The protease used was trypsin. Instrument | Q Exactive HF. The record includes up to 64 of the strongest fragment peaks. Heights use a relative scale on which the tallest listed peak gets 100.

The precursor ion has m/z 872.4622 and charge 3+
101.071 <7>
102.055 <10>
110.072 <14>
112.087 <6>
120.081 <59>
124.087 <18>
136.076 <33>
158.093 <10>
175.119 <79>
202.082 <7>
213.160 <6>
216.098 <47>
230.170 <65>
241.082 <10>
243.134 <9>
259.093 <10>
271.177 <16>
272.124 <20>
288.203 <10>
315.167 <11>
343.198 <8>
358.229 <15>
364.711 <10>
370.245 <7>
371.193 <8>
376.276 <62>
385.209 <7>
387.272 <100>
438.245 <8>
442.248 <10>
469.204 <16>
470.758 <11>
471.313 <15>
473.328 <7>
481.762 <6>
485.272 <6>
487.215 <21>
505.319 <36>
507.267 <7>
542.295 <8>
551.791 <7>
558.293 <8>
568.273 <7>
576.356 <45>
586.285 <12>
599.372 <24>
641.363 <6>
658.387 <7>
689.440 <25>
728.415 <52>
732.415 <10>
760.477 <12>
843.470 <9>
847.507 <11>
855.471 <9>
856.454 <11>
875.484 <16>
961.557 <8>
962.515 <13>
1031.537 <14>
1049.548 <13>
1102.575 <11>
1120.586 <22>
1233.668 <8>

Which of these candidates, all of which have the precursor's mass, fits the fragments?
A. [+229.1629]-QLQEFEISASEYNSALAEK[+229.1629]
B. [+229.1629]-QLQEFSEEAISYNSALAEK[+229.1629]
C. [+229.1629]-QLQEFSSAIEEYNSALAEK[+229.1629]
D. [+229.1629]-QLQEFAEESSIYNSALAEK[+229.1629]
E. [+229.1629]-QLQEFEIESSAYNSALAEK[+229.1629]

Answer: C

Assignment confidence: 0.99
Ions assigned:
  101.071 Imm-Q
  102.055 Imm-E
  120.081 Imm-F
  136.076 Imm-Y
  202.082 int(NS)
  230.170 tag ion
  241.082 int(EE-H2O)
  243.134 int(IE)
  259.093 int(EE)
  343.198 int(SALA)
  358.229 b1
  371.193 int(LQE)
  376.276 y1
  385.209 int(ALAE)
  471.313 b2
  505.319 y2
  576.356 y3
  599.372 b3
  689.440 y4
  728.415 b4
  760.477 y5
  847.507 y6
  875.484 b5
  961.557 y7
  962.515 b6
  1031.537 b7-H2O
  1049.548 b7
  1102.575 b8-H2O
  1120.586 b8
  1233.668 b9